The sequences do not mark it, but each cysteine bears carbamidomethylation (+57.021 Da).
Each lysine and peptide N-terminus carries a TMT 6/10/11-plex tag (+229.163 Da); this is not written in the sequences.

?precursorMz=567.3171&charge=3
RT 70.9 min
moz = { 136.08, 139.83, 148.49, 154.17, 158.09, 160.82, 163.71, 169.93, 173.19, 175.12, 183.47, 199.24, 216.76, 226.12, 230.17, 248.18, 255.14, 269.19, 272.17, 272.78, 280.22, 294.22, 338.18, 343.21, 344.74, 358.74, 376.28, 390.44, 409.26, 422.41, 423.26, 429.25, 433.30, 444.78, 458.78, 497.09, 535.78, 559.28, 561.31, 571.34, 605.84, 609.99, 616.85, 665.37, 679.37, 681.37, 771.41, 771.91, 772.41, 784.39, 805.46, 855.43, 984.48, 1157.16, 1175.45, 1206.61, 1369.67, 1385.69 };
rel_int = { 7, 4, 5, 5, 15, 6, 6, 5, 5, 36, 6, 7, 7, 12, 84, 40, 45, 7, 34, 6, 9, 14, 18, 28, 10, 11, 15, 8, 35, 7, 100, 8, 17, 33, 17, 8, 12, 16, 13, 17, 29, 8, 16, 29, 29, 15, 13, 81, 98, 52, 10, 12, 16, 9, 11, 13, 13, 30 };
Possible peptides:
  KEEAPQSEAPR	99%
Chemical formula: C67[13C]8H124N18[15N]2O24 | Monoisotopic mass: 1698.9306 Da | Mass error: -0.7 ppm | Matched intensity: 47% | Bond coverage: 8 of 10 | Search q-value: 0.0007 | Species: Homo sapiens | Measured neutral mass: 1698.929 Da
Matched peaks: {"b3^2": 423.26, "intact tag": 230.17, "y7": 784.39, "y2-17": 255.14, "y1": 175.12, "y2": 272.17, "b7-18^2": 605.84, "b8^2": 679.37, "y3": 343.21, "b4^2": 458.78, "b6^2": 571.34, "y9": 984.48, "y5": 559.28, "y1-17": 158.09, "b1^2": 294.22, "precursor-18^3": 561.31, "y8": 855.43, "b2^2": 358.74}

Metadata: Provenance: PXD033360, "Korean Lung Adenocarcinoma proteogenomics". Derived from Homo sapiens. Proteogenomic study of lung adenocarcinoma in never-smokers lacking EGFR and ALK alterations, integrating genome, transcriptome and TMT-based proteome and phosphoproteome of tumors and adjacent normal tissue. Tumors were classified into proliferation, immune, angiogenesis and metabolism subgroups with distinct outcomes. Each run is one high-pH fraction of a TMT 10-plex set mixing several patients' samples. Sample details: material: lung tissue; clinical group: never-smoker lung adenocarcinoma without EGFR or ALK alteration; extract: tryptic peptides, high-pH reversed-phase fraction, global proteome; fraction: 3. Proteolysis was carried out with trypsin. For these measurements the instrument was Q Exactive and fragmentation was done by HCD.